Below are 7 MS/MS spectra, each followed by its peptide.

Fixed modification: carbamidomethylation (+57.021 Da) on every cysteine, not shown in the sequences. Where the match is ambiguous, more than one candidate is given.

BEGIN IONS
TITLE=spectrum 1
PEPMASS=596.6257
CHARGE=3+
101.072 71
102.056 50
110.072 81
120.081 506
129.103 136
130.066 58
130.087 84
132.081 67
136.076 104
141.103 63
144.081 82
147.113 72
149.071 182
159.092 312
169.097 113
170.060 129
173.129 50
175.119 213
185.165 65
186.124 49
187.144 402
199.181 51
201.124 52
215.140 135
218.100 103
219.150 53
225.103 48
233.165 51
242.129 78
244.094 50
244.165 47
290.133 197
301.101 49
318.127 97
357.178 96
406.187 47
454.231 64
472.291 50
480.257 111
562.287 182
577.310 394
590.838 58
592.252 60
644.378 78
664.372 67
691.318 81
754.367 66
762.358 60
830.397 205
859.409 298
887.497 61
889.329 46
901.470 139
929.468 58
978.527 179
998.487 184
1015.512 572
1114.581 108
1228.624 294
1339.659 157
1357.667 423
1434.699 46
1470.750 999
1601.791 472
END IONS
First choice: WMLENVPAVADACRR, 99%
Explained intensity: 51% | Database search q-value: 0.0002 | Organism: Trypanosoma brucei | Observed mass: 1786.855 Da
Labelled peaks: 102.056 immonium E, 141.103 internal PA-CO, 159.092 immonium W, 169.097 internal PA, 175.119 y(1), 244.094 internal EN, 290.133 a(2), 318.127 b(2), 357.178 internal LEN, 454.231 internal PAVAD, 562.287 y(4), 830.397 y(7)-NH3, 998.487 y(9)-NH3, 1015.512 y(9), 1114.581 y(10), 1228.624 y(11), 1339.659 y(12)-H2O, 1357.667 y(12), 1470.750 y(13), 1601.791 y(14)

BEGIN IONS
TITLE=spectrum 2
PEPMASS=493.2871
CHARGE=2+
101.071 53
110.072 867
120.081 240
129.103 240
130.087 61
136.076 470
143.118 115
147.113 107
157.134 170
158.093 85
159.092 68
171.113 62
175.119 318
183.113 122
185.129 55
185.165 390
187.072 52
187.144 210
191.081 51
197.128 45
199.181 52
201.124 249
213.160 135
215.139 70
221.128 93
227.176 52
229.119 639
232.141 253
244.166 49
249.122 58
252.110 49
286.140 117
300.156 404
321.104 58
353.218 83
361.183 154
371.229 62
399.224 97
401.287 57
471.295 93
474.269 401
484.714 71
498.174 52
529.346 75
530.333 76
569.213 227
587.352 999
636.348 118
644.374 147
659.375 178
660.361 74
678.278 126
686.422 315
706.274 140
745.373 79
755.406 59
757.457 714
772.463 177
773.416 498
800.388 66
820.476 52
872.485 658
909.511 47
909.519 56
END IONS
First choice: IDAVLLEGR, 99%
Explained intensity: 53% | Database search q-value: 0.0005 | Organism: Trypanosoma brucei | Observed mass: 984.560 Da
Labelled peaks: 143.118 internal AV-CO, 158.093 y(1)-NH3, 171.113 internal AV, 175.119 y(1), 185.165 internal VL-CO, 187.072 internal DA, 199.181 internal LL-CO, 201.124 a(2), 213.160 internal VL, 227.176 internal LL, 229.119 b(2), 232.141 y(2), 286.140 internal DAV, 300.156 b(3), 361.183 y(3), 371.229 a(4), 399.224 b(4), 474.269 y(4), 587.352 y(5), 686.422 y(6), 757.457 y(7), 872.485 y(8)

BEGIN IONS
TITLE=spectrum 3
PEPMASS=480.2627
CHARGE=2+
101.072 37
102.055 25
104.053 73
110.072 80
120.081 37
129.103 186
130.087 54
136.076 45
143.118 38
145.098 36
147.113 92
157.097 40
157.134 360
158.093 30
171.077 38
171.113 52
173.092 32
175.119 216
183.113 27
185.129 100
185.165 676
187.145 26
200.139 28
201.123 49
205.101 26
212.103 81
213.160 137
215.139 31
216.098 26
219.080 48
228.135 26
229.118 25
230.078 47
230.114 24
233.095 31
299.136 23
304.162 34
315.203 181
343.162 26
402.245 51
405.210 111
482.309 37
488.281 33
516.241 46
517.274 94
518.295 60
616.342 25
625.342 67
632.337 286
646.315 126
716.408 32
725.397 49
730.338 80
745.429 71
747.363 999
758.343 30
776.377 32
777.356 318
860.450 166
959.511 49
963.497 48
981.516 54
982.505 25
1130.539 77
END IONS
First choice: VIDNLTER, 99%
Explained intensity: 50% | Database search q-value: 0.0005 | Organism: Trypanosoma brucei | Observed mass: 958.511 Da
Labelled peaks: 102.055 immonium E, 158.093 y(1)-NH3, 175.119 y(1), 185.165 a(2), 187.145 internal LT-CO, 200.139 internal NL-CO, 201.123 internal ID-CO, 213.160 b(2), 215.139 internal LT, 228.135 internal NL, 229.118 internal ID, 230.078 internal DN, 304.162 y(2), 343.162 internal IDN, 405.210 y(3), 518.295 y(4), 632.337 y(5), 730.338 y(6)-NH3, 747.363 y(6), 860.450 y(7)

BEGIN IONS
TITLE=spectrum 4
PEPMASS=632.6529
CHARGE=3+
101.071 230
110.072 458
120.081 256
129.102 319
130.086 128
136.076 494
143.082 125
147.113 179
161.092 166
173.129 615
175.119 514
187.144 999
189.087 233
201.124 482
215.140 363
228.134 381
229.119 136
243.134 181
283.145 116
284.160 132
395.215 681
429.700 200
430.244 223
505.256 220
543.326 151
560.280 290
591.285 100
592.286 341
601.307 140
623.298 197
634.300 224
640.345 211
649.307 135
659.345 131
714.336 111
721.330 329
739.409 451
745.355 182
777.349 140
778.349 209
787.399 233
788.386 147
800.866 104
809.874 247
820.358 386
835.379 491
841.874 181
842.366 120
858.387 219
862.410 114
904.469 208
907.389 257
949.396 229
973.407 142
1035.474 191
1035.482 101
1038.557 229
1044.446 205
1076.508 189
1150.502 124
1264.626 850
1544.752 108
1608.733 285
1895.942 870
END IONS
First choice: LRDSPAVIADHESAQMR, 99%
Explained intensity: 28% | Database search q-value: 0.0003 | Organism: Trypanosoma brucei | Observed mass: 1894.937 Da
Labelled peaks: 101.071 immonium Q, 110.072 immonium H, 175.119 y(1), 429.700 y(7)^2, 505.256 y(4), 592.286 y(5), 640.345 b(6), 721.330 y(6), 739.409 b(7), 858.387 y(7), 973.407 y(8), 1038.557 b(10), 1044.446 y(9), 1608.733 y(15)-H2O, 1895.942 precursor

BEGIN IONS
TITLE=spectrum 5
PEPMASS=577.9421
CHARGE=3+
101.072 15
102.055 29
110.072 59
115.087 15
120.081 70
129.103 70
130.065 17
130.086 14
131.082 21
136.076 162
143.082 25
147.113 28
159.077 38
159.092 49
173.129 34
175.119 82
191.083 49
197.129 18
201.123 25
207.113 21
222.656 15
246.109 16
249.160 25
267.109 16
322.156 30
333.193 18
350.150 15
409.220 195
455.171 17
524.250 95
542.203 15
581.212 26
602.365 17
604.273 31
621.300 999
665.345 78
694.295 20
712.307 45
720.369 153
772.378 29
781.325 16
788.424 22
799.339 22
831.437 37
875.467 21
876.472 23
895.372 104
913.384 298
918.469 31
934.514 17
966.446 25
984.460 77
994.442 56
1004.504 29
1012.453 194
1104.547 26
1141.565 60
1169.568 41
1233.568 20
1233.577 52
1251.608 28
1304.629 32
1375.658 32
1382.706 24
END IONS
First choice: EGMHSGLSGGVVPDSFR, 99%
Explained intensity: 68% | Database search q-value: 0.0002 | Organism: Trypanosoma brucei | Observed mass: 1730.804 Da
Labelled peaks: 102.055 a(1), 110.072 immonium H, 120.081 immonium F, 159.077 a(2), 173.129 internal LS-CO, 175.119 y(1), 197.129 internal VP, 201.123 internal LS, 409.220 y(3), 455.171 b(4), 524.250 y(4), 542.203 b(5), 581.212 b(6)-H2O, 604.273 y(5)-NH3, 621.300 y(5), 694.295 b(7)-H2O, 712.307 b(7), 720.369 y(6), 781.325 b(8)-H2O, 799.339 b(8), 895.372 b(10)-H2O, 913.384 b(10), 984.460 a(11), 994.442 b(11)-H2O, 1012.453 b(11)

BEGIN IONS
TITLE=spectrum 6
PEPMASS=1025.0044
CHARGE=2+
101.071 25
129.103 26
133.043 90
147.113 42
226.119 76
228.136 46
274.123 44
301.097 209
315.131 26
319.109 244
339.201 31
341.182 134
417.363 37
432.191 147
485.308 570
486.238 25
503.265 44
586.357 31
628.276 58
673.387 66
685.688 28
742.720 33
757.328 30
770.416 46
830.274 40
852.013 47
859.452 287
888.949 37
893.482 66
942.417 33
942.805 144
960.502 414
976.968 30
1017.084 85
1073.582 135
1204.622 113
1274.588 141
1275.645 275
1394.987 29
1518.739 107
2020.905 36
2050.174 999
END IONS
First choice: GTCIVNEAMLTGESTPQLK, 99%
Explained intensity: 53% | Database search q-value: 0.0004 | Organism: Trypanosoma brucei | Observed mass: 2047.994 Da
Labelled peaks: 101.071 immonium Q, 129.103 y(1)-H2O, 133.043 immonium C(cam), 147.113 y(1), 226.119 internal PQ, 274.123 internal CI, 301.097 b(3)-H2O, 315.131 internal NEA, 319.109 b(3), 339.201 internal PQL, 432.191 b(4), 485.308 y(4), 586.357 y(5), 628.276 b(6)-NH3, 673.387 y(6), 859.452 y(8), 960.502 y(9), 1073.582 y(10), 1204.622 y(11), 1518.739 y(14)

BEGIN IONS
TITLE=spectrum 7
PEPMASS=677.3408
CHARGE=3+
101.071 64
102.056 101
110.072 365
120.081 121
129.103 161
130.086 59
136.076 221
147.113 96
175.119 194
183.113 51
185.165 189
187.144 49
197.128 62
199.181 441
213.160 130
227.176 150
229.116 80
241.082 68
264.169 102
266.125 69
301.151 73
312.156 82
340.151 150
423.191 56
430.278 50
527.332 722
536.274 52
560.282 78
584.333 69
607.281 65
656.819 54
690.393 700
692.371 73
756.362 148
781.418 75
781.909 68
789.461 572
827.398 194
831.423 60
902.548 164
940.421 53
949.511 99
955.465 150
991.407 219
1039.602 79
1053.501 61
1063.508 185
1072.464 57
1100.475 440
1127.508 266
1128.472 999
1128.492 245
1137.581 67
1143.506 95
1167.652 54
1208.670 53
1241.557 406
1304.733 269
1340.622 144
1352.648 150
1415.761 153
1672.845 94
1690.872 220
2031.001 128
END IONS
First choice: (-17.03)-QEVEEQHGAHLVYPLAAR, 99%
Explained intensity: 65% | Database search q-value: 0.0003 | Organism: Trypanosoma brucei | Observed mass: 2029.001 Da
Labelled peaks: 101.071 immonium Q, 102.056 immonium E, 110.072 immonium H, 136.076 immonium Y, 175.119 y(1), 185.165 internal LV-CO, 213.160 internal LV, 241.082 b(2), 264.169 y(5)^2, 266.125 internal QH, 312.156 a(3), 340.151 b(3), 430.278 y(4), 527.332 y(5), 584.333 y(11)^2, 690.393 y(6), 781.418 y(14)^2, 789.461 y(7), 902.548 y(8), 991.407 b(9), 1039.602 y(9), 1100.475 a(10), 1128.472 b(10), 1167.652 y(11), 1241.557 b(11), 1304.733 y(12), 1340.622 b(12), 1415.761 y(13)-NH3, 1672.845 y(15)-H2O, 1690.872 y(15)

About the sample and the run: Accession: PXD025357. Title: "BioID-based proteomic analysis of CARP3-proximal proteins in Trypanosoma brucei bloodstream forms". The sample originates from Trypanosoma brucei. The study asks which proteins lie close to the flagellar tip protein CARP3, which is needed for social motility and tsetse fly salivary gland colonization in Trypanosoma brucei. Enzymatic digestion was performed using trypsin. Run on Q Exactive. These are deconvoluted peaks, so an ion of higher charge, the precursor included, can appear at its 1+ m/z.